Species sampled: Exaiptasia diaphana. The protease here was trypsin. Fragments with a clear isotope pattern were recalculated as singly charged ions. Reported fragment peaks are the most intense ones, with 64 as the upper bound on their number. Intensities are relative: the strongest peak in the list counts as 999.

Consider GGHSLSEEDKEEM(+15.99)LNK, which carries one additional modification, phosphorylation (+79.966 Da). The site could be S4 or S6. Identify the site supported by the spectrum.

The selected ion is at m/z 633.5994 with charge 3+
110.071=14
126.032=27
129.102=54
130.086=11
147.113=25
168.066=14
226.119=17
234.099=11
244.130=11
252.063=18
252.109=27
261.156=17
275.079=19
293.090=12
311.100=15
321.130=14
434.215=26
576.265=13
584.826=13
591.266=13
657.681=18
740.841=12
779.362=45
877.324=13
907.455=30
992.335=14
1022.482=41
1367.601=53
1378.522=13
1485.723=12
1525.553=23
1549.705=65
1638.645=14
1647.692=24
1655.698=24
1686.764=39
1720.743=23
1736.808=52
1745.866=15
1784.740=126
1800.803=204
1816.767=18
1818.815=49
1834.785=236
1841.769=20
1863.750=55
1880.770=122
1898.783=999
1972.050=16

The answer is S4, corresponding to GGHS(+79.97)LSEEDKEEM(+15.99)LNK. Modification at S4 explains y12^2 at 740.841 and y11 at 1367.601; modification at S6 does not.

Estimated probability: 0.98
Peak assignments: 110.071 (imm(H)), 129.102 (y1-H2O), 130.086 (y1-NH3), 147.113 (y1), 234.099 (b3-H2O), 244.130 (y2-NH3), 252.109 (b3), 261.156 (y2), 321.130 (b4-H3PO4), 434.215 (b5-H3PO4), 576.265 (y9^2), 740.841 (y12^2), 779.362 (y6), 907.455 (y7), 992.335 (b9), 1022.482 (y8), 1367.601 (y11), 1378.522 (b12), 1525.553 (b13), 1549.705 (y13-H3PO4), 1638.645 (b14), 1647.692 (y13), 1686.764 (y14-H3PO4), 1720.743 (y14-CH4SO), 1784.740 (y14), 1841.769 (y15), 1898.783 (p)